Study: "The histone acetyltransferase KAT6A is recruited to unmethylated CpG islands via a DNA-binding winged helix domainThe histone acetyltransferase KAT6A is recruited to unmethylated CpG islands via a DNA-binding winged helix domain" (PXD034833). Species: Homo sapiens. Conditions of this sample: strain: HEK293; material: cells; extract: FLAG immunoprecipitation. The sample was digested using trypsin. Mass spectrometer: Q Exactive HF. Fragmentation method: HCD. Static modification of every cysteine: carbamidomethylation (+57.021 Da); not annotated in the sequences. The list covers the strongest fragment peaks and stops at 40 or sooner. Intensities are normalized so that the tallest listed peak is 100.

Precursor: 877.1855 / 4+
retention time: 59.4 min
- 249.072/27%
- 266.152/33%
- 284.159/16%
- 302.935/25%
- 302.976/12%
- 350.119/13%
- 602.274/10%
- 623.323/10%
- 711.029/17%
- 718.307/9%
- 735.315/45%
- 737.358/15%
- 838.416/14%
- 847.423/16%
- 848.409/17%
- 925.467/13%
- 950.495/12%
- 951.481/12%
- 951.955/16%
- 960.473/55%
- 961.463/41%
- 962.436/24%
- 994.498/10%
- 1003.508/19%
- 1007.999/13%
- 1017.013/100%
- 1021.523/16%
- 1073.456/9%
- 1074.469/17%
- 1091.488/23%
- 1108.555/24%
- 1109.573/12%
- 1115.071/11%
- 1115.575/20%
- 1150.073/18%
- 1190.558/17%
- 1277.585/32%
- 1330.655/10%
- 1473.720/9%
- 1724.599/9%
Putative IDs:
1) VKEEHLDVASPDKASSPELPVSVENIKQETDD [0.90]
Mass error: +0.6 ppm; Explained intensity: 75%; From protein: Lethal(3)malignant brain tumor-like protein 2 (L3MBTL2, Q969R5); Species: Homo sapiens; Observed mass: 3504.713 Da; Order not shown by the fragments: V1-H5, L6-V8, P11-S16, P17-E18, P20-V21, K27-E29
Identified fragments:
mz,ion
1017.01,b19++
960.47,b18++
735.32,y6
266.15,int. PVS-H2O
1277.59,y11
249.07,y2
962.44,y8
1108.56,b10
1091.49,y9
1115.58,b21++ 13C
1150.07,b22-NH3++
848.41,y7
1074.47,y9-NH3
1190.56,y10
284.16,int. PVS
951.96,b18-NH3++
1021.52,b9
847.42,b16++
737.36,y13++
838.42,b16-H2O++
1008.00,b19-H2O++
350.12,y3
950.50,b8
1115.07,b21++
623.32,b5
1473.72,y13